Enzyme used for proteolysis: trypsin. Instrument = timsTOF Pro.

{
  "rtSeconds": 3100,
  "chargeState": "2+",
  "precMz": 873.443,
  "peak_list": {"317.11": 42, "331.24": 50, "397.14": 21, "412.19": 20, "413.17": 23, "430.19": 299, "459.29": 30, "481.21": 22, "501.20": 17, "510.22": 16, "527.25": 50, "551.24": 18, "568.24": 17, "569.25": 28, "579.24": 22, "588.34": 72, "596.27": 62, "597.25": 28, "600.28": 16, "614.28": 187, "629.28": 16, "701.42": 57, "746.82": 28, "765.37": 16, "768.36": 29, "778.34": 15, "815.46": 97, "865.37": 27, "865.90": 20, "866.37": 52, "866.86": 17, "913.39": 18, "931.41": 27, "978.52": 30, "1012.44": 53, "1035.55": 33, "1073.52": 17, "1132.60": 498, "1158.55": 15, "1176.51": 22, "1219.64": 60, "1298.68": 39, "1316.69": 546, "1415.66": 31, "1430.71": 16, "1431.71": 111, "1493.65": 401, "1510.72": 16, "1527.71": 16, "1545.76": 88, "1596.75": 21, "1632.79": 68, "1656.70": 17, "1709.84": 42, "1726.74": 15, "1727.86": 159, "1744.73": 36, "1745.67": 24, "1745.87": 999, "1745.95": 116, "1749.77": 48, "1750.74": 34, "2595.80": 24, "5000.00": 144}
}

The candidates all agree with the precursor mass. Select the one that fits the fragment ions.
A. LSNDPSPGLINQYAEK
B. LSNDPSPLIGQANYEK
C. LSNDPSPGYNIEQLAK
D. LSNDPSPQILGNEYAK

Candidate C. Looking at matched b and y ions, we get 12 for A, 10 for B, 20 for C and 10 for D.

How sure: secure
Matched peaks: prec 1745.87, y12 1316.69, y10 1132.60, b4 430.19, b6 614.28, y13 1431.71, y7 815.46, y14 1545.76, y5 588.34, y15 1632.79, b6-H2O 596.27, y11 1219.64, y6 701.42, y3 331.24, b5 527.25, int(SND) 317.11, y12-H2O 1298.68, y9 1035.55, b13 1415.66, y4 459.29, y8 978.52, b8 768.36, b6-NH3 597.25, b9 931.41, b4-NH3 413.17, b4-H2O 412.19, b14-H2O 1510.72, b5-NH3 510.22, b11 1158.55